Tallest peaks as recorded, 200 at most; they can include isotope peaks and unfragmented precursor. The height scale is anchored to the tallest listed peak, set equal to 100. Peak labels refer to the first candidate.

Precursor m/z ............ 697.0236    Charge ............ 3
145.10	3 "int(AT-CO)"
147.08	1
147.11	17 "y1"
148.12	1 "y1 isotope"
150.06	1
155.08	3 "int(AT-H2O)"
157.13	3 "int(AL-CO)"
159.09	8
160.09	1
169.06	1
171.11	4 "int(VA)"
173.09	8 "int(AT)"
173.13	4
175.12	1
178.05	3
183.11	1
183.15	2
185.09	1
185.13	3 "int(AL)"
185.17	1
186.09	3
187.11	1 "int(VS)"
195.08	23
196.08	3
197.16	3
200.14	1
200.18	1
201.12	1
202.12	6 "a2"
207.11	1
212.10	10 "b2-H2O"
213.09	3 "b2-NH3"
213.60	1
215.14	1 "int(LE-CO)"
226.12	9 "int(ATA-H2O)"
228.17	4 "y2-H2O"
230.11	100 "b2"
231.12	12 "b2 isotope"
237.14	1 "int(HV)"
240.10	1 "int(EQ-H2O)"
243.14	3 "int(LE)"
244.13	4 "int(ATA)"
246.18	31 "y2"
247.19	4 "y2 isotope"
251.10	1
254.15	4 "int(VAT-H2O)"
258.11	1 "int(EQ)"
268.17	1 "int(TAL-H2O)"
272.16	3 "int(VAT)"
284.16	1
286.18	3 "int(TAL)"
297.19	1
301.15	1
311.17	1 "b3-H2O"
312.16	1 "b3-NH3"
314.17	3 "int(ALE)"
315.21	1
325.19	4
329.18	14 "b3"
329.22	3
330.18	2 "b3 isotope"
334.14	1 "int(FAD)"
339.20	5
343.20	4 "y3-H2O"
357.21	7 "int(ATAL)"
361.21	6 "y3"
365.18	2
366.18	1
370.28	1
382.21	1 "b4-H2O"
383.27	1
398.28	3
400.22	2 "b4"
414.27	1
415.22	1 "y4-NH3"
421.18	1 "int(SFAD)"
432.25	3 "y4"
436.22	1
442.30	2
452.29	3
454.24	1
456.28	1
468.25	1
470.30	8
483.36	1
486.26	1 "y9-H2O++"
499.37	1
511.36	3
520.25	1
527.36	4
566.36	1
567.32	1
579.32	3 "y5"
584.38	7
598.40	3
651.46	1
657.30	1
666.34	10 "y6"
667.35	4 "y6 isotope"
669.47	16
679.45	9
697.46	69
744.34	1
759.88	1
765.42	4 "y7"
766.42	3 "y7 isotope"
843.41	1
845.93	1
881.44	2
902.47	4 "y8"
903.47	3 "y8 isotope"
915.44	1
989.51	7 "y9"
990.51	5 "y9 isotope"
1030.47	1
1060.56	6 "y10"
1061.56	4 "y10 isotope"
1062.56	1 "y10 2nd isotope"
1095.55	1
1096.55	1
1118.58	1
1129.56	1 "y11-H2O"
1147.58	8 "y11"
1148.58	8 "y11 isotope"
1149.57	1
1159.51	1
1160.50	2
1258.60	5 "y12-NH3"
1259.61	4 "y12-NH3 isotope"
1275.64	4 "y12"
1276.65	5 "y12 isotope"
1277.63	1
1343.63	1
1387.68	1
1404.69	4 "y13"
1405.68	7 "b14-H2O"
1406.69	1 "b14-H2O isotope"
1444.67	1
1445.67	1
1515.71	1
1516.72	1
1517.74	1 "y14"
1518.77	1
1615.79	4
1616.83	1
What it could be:
#1 TQVATALEQSASHVSFADVK (very high)
Mods: none
Formula: C90H145N25O32
Cleavages seen: 17 of 19
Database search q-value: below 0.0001
Neutral mass: 2088.049 Da

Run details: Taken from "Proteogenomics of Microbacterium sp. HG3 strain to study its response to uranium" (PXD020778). Species sampled: Microbacterium sp. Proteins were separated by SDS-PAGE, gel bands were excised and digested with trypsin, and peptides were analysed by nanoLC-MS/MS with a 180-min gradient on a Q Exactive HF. Experimental condition: strain: HG3. Proteolysis: trypsin. The instrument was Q Exactive HF.